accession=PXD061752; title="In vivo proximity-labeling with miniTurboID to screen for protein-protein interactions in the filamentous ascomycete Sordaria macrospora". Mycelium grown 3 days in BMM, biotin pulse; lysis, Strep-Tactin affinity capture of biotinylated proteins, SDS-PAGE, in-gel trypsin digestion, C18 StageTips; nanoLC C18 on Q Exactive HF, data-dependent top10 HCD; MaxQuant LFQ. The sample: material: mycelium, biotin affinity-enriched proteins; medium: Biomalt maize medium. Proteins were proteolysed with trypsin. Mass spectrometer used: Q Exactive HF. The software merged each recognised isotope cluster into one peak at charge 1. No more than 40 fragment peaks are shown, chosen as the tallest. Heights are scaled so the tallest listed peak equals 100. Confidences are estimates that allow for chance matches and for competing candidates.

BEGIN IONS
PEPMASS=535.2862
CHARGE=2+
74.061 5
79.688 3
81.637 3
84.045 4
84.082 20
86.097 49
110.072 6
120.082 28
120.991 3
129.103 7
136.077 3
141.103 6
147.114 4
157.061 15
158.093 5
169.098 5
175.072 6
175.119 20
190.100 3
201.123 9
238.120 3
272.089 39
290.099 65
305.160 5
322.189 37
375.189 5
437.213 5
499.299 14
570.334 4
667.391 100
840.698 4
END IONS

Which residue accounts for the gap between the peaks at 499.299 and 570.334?
Difference 71.035, in line with alanine (A) (residue mass 71.037).

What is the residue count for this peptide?
It has 10 residues.

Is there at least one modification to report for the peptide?
None to report.

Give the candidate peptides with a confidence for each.
SSDLPAPVQR
Confidence: near certain, 99%
Close rivals: none

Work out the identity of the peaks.
y1: 175.12
y4: 499.30
y5: 570.33
y6: 667.39
b2: 175.07
b3: 290.10
y1-NH3: 158.09
b2-H2O: 157.06
b3-H2O: 272.09
int. PA-CO: 141.10
int. PA: 169.10
imm Q-NH3: 84.05
imm L/I: 86.10

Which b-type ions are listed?
b2 and b3.

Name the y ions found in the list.
y1, y4, y5 and y6.